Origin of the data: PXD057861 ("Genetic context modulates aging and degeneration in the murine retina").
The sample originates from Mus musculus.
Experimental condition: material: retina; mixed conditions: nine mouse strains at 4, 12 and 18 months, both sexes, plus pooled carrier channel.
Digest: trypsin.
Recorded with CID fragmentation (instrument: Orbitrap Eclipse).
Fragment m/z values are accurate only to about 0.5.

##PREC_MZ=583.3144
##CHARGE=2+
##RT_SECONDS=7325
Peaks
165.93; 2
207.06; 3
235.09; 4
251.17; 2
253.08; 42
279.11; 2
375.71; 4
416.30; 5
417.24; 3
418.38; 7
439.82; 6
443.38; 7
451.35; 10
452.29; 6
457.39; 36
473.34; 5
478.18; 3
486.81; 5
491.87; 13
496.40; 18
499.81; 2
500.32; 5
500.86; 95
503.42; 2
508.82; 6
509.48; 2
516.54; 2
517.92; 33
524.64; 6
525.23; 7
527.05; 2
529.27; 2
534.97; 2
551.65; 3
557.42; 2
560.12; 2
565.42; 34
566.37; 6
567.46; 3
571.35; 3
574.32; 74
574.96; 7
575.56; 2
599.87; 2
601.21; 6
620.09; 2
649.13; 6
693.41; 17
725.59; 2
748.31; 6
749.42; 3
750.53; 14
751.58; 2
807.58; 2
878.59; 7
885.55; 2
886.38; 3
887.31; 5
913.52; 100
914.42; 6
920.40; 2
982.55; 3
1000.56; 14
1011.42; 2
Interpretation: [+304.2071]-LFQGYSF (confidence 50%); [+304.2071]-IFQGYSF (confidence 50%)
These differ only by I and L, which have the same mass.
Precursor neutral mass: 1164.614 Da
Fragment assignments (best match): 235.09 y(2)-H2O+ | 253.08 y(2)+ | 416.30 y(3)+ | 418.38 b(1)+ | 473.34 y(4)+ | 565.42 b(2)+ | 566.37 b(2)+ M+1 | 574.32 precursor-H2O++ | 601.21 y(5)+ | 693.41 b(3)+ | 748.31 y(6)+ | 749.42 y(6)+ M+1 | 750.53 b(4)+ | 751.58 b(4)+ M+1 | 913.52 b(5)+ | 914.42 b(5)+ M+1 | 982.55 b(6)-H2O+ | 1000.56 b(6)+